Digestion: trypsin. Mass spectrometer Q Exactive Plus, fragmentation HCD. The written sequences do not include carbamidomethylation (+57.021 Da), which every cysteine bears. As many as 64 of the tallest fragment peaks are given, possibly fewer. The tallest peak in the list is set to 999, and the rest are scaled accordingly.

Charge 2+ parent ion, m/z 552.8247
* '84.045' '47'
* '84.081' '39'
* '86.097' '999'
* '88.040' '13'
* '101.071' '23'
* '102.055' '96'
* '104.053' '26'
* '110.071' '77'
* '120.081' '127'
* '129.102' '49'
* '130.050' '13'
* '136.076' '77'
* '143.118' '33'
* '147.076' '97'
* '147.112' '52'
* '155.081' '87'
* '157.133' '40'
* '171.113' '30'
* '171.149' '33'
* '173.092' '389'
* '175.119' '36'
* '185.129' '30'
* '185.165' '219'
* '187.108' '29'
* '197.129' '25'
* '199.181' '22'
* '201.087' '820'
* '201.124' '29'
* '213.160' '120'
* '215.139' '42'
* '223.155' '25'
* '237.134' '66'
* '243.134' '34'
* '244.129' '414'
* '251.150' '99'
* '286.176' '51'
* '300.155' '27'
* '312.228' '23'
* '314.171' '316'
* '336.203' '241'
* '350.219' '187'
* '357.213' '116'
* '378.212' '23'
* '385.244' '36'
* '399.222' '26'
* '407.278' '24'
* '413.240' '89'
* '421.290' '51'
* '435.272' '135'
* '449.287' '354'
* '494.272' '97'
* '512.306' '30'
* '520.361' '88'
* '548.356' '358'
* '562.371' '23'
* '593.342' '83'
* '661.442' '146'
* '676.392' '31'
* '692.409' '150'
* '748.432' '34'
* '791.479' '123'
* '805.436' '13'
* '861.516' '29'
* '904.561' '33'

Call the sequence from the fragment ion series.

Neutral mass 1103.635 Da (precursor m/z 552.8247, 2+).

y fragments, read from the C-terminus, starting with one water and one proton (19.018):
y1 147.076: +128.058 = Q
y2 244.129: +97.053 = P
y3 357.213: +113.084 = L/I
y4 494.272: +137.059 = H
y5 593.342: +99.070 = V
y6 692.409: +99.067 = V
y7 791.479: +99.070 = V
y8 904.561: +113.082 = L/I
Last y -> MH+ (whole peptide): 200.08 = a gap, perhaps A + E

b ladder (N-terminus first), start = proton (1.007):
b2 201.087: +200.080 = a gap, perhaps A + E
b3 314.171: +113.084 = L/I
b4 413.240: +99.069 = V
b5 512.306: +99.066 = V
b7 748.432: +236.126 = a gap, perhaps H + V
b8 861.516: +113.084 = L/I
Subtract the last b ion from the whole peptide (MH+, less water): 225.12 = a gap, perhaps P + Q

Putting the steps together: [200.080]LVVVHLPQ. This is not a full sequence. Mass does not tell L from I, so L stands for either.

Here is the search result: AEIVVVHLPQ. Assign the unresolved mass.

AE accounts for the 200.080 gap (calc. 200.080).
The whole peptide comes to 1103.634 Da, against 1103.635 measured.

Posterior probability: 0.99
Fragment assignments: {"Imm-L/I": 86.097, "b2": 201.087, "y2": 244.129, "a2": 173.092, "internal VVHL": 449.287, "b3": 314.171, "internal VVH": 336.203, "internal IV-CO": 185.165, "internal VHL": 350.219, "y6": 692.409, "internal VVVH": 435.272, "y7": 791.479, "internal IV": 213.160, "y3": 357.213, "internal HL": 251.150, "y4": 494.272, "y1": 147.076, "Imm-E": 102.055, "b4": 413.240, "y5": 593.342, "Imm-H": 110.071, "internal VH": 237.134, "a3": 286.176, "Imm-E-H2O": 84.045, "internal EI-CO": 215.139, "a4": 385.244, "b7": 748.432, "internal EI": 243.134, "y8": 904.561, "b5": 512.306, "b8": 861.516, "internal HL-CO": 223.155, "internal IVV": 312.228, "Imm-Q": 101.071, "y1-NH3": 130.050}